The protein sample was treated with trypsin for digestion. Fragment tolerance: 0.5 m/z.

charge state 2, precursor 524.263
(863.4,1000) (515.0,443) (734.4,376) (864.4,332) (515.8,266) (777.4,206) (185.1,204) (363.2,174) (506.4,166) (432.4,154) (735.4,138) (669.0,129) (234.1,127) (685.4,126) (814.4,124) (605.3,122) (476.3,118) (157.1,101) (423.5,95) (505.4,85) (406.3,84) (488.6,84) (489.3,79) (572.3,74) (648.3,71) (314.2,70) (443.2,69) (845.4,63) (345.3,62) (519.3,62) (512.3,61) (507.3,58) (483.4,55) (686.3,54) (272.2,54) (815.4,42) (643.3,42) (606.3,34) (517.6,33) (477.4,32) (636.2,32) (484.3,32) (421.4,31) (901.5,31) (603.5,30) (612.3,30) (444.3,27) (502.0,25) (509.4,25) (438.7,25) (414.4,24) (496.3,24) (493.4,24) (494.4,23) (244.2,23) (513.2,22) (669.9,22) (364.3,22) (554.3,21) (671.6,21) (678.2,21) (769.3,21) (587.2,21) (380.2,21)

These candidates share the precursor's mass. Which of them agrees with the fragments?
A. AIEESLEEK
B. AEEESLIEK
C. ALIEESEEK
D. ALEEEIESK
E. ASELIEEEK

Which one? D, ALEEEIESK. Count of matched b and y ions: 10 for A, 3 for B, 6 for C, 15 for D and 3 for E.

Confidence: 99%
Annotation: y2+ at 234.1, y3+ at 363.2, y4+ at 476.3, y5+ at 605.3, y6+ at 734.4, y7+ at 863.4, y7++ at 432.4, b2+ at 185.1, b3+ at 314.2, b4+ at 443.2, b5+ at 572.3, b6+ at 685.4, b7+ at 814.4, b8+ at 901.5, y3-H2O+ at 345.3, y5-H2O+ at 587.2, y7-H2O+ at 845.4, b5-H2O+ at 554.3, a2+ at 157.1, parent-H2O++ at 515.0, y3+ isotope at 364.3, b4+ isotope at 444.3, y4+ isotope at 477.4, y5+ isotope at 606.3, b6+ isotope at 686.3, y6+ isotope at 735.4, b7+ isotope at 815.4, y7+ isotope at 864.4